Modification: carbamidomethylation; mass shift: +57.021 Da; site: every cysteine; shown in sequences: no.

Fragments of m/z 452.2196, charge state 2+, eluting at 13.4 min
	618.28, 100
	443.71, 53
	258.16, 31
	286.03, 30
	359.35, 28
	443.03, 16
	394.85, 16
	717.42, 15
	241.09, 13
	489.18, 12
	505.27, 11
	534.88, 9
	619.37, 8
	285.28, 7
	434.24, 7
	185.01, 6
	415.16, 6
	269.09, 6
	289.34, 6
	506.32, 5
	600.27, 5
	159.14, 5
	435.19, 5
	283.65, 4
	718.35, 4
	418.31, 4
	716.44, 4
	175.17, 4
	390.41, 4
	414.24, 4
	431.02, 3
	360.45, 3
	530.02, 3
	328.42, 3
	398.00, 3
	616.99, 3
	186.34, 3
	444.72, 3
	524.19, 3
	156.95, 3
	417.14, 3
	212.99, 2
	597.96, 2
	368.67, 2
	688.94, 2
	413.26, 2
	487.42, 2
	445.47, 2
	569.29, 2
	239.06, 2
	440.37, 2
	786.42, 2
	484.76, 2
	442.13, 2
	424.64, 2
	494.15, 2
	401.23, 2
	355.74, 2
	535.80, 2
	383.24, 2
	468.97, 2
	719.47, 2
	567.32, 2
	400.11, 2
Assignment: WVEAENR (very high, 99%)
Formula: C39H58N12O13 | Calculated mass: 902.4246 Da | Error: +0.0 ppm | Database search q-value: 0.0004 | From protein: PepF/M3 family oligoendopeptidase (C8U37_109111, A0A2T5IKJ4) | Position in protein: 348-354
Assigned peaks: 175.17 y1; 258.16 a2; 286.03 b2; 289.34 y2; 359.35 y6++; 415.16 b3; 418.31 y3; 443.03 precursor-H2O++; 489.18 y4; 600.27 y5-H2O; 618.28 y5; 619.37 y5 M+1; 717.42 y6; 718.35 y6 M+1

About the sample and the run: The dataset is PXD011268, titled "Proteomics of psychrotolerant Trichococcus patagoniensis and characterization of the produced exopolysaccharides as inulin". Taxonomy: Trichococcus patagoniensis. Sample details: strain: DSM 18806T; material: cells; treatment: growth at 30 °C; extract: French press lysate, in-gel tryptic digest; fraction: gel slice b. Protein cleavage by trypsin. Acquisition: CID on LTQ Orbitrap. Fragment tolerance: 0.5 m/z.